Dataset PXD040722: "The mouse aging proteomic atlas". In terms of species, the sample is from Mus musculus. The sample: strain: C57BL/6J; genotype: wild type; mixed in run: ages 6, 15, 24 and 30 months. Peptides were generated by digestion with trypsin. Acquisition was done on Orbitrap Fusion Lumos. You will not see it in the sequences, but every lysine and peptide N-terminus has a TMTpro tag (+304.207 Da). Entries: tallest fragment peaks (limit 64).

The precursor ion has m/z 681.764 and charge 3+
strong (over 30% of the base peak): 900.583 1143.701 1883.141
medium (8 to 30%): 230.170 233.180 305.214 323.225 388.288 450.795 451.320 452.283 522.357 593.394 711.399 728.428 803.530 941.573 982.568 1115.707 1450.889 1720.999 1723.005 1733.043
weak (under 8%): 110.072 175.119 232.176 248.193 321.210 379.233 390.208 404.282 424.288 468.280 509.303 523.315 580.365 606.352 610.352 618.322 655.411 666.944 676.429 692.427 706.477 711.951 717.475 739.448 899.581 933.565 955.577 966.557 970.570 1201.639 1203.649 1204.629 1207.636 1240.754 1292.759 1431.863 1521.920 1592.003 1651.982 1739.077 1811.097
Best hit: FGTTKPPLAAK
Posterior probability: 0.99
Chemical formula: C77[13C]21H162N16[15N]6O23
Monoisotopic mass: 2042.2710 Da
Intensity explained: 57%
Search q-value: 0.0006
Protein match: FYN-binding protein 1 (Fyb1, O35601)
Taxon: Mus musculus
Precursor neutral mass: 2042.270 Da
Order not fixed by the main ion series: none
Fragment matches: 305.21 is cleaved tag, 379.23 is internal PPLA, 424.29 is a1, 450.80 is y6++, 451.32 is y1, 452.28 is b1, 509.30 is b2, 522.36 is y2, 593.39 is y3, 610.35 is b3, 666.94 is y7++, 692.43 is internal GTTK, 706.48 is y4, 711.40 is b4, 717.48 is y8++, 803.53 is y5, 900.58 is y6, 1115.71 is a5, 1143.70 is b5, 1240.75 is b6, 1450.89 is b8, 1521.92 is b9, 1592.00 is y10